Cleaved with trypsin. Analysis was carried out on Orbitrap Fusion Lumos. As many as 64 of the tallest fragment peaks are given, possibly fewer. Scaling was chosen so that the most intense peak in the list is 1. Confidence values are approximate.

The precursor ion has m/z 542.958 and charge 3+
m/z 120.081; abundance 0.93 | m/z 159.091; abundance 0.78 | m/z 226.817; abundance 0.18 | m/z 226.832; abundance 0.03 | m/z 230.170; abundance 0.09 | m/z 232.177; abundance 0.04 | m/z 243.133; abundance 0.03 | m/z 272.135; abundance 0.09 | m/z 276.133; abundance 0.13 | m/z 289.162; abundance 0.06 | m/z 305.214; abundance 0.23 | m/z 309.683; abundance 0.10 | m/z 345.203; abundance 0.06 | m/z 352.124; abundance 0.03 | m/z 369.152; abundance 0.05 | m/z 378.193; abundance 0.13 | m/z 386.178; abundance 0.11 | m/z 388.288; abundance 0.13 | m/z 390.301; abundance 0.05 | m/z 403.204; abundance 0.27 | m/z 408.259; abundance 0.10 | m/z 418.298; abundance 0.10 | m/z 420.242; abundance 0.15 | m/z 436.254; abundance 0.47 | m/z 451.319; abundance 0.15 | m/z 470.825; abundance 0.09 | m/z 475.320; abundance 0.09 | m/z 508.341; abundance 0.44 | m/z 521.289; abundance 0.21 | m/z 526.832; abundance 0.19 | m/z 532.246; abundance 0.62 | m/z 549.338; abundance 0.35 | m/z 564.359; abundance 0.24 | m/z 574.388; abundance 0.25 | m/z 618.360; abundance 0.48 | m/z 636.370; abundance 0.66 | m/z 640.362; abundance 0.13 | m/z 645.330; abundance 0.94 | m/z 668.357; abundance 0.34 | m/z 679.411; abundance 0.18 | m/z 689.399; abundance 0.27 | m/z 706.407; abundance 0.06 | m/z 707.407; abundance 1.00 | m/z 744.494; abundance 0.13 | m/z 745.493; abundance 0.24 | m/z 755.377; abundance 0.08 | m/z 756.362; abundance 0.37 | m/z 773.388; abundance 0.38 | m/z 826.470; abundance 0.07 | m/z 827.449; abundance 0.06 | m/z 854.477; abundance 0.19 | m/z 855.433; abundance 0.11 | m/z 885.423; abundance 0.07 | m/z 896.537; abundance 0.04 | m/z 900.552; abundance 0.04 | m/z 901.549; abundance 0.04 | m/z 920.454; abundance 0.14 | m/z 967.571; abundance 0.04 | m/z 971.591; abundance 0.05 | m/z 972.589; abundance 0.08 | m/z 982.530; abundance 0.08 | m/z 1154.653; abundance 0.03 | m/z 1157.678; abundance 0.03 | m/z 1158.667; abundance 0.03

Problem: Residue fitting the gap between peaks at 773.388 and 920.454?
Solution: Gap: 147.066 | Match: phenylalanine (F) | Residue mass: 147.068

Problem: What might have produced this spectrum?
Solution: [TMTpro]-MLSAFQLENNR
Confidence: high

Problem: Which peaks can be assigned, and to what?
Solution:
imm F 120.081
internal LE 243.133
y2-NH3 272.135
internal FQ 276.133
y2 289.162
whole tag 305.214
y6-H2O(2+) 378.193
y3-NH3 386.178
y3 403.204
a1 408.259
b1 436.254
y4 532.246
b2 549.338
b3-H2O 618.360
b3 636.370
y5 645.330
a4 679.411
b4-H2O 689.399
b4 707.407
y6-H2O 755.377
y6-NH3 756.362
y6 773.388
b5 854.477
y7 920.454
b6 982.530

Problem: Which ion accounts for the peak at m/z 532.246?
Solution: m/z 532.246 is assigned as y4, that is, the last 4 residues (ENNR), charge 1+.

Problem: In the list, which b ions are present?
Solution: b1, b2, b3, b4, b5 and b6.